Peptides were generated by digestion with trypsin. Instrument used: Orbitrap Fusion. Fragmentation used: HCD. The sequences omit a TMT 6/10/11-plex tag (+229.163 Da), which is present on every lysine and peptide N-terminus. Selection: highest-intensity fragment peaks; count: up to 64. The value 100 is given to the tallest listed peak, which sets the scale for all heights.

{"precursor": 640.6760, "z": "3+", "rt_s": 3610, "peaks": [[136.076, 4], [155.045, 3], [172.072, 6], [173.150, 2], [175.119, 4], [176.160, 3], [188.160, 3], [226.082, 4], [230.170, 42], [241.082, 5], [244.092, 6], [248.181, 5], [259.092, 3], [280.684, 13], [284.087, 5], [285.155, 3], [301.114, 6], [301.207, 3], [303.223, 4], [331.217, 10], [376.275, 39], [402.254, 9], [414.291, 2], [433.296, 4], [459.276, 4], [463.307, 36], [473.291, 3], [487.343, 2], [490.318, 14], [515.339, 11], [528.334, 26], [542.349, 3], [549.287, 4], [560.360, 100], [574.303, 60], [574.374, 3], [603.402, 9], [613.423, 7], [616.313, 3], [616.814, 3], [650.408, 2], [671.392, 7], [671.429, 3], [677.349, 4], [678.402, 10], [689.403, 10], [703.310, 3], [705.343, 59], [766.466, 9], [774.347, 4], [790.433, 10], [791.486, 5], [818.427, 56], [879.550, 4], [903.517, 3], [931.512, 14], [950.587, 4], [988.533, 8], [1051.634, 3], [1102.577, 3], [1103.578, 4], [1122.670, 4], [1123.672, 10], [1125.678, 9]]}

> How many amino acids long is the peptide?
The peptide is 13 residues long.

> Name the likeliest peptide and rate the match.
TQDMLLGNEEPSK - 0.99

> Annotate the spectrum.
  172.072 int(GN)
  230.170 tag ion
  241.082 int(EE-H2O)
  244.092 int(QD)
  259.092 int(EE)
  280.684 y3^2
  285.155 int(LGN)
  301.114 int(GNE)
  303.223 a1
  331.217 b1
  376.275 y1
  459.276 b2
  463.307 y2
  542.349 y3-H2O
  560.360 y3
  574.303 b3
  671.392 y4-H2O
  677.349 a4
  689.403 y4
  705.343 b4
  790.433 a5
  818.427 b5
  903.517 a6
  931.512 b6
  988.533 b7
  1102.577 b8
  1103.578 b8 M+1
Likely co-fragmented peptide: TALYIGGK [z=2] - b2 402.254, y2 433.296, y3 490.318, b3 515.339, y4 603.402, b4 678.402, y5 766.466, b5 791.486, y6 879.550, y7 950.587